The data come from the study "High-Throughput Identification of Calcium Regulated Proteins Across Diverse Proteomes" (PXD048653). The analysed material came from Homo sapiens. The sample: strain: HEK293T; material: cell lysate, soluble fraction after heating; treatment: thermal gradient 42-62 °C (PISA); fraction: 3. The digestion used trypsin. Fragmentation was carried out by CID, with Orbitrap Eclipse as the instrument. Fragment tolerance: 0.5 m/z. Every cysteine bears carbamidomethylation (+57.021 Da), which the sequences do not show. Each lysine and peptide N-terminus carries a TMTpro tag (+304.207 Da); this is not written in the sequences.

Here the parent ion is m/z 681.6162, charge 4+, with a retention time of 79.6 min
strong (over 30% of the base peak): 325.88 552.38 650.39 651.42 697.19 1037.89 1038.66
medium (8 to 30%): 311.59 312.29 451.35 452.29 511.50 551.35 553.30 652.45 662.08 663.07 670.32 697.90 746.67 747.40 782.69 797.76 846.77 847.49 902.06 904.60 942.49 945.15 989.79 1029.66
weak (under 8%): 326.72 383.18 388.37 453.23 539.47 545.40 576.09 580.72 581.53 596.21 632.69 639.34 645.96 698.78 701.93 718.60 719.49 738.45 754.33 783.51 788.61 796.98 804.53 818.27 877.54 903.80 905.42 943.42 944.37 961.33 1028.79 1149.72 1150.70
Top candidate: M(ox)VVPGLDGAQIPRDPSQQELPR (99%)
Modified residues: oxidation on M1; Molecular formula: C111[13C]7H196N32[15N]2O37S; Precursor mass error: -1.5 ppm; Share of listed intensity explained: 29%; Bond coverage: 8 of 21; Source protein: Fatty acid synthase (FASN, P49327); Position in protein: 1159-1180; Organism: Homo sapiens; Precursor neutral mass: 2722.436 Da; Order not shown by the fragments: M1-V2, L6-D7, G8-A9, P12-R22
Ion assignments: 325.88 (b3++), 551.35 (b2+), 650.39 (b3+), 662.08 (y11++), 718.60 (y12++), 747.40 (b4+), 782.69 (y13++), 804.53 (b5+), 846.77 (y15++), 1037.89 (y19++)